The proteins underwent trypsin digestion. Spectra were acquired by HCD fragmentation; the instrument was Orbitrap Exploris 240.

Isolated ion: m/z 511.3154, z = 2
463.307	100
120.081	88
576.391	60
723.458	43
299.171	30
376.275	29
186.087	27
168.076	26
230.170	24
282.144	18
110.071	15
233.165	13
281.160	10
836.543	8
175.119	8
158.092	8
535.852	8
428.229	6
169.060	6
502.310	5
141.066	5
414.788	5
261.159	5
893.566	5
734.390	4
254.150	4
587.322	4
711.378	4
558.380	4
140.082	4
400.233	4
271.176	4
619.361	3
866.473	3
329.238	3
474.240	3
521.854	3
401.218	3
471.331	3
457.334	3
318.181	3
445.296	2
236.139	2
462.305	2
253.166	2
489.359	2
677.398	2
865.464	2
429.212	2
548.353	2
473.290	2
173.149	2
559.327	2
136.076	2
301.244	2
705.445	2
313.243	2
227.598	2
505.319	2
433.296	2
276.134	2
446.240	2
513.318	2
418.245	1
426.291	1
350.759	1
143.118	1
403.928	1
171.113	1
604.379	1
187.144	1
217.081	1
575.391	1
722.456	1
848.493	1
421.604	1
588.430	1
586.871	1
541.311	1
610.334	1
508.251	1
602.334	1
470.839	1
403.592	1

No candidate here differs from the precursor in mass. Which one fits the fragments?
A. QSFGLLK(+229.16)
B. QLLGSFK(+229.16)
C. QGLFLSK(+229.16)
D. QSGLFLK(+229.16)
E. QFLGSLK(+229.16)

Select C (QGLFLSK(+229.16)). Counting the matched b and y ions gives 3 for A, 2 for B, 10 for C, 3 for D and 6 for E.

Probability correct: 0.99
Fragment ions: 463.307 [y2], 120.081 [imm(F)], 576.391 [y3], 723.458 [y4], 299.171 [b3], 376.275 [y1], 186.087 [b2], 168.076 [b2-H2O], 230.170 [intact tag], 282.144 [b3-NH3], 233.165 [int(LF-CO)], 281.160 [b3-H2O], 836.543 [y5], 158.092 [a2], 428.229 [b4-H2O], 169.060 [b2-NH3], 502.310 [prec-H2O^2], 261.159 [int(LF)], 893.566 [y6], 558.380 [y3-H2O], 271.176 [a3], 318.181 [int(GLF)], 445.296 [y2-H2O], 429.212 [b4-NH3], 559.327 [b5], 705.445 [y4-H2O], 446.240 [b4], 418.245 [a4], 143.118 [int(GL-CO)], 171.113 [int(GL)], 541.311 [b5-H2O]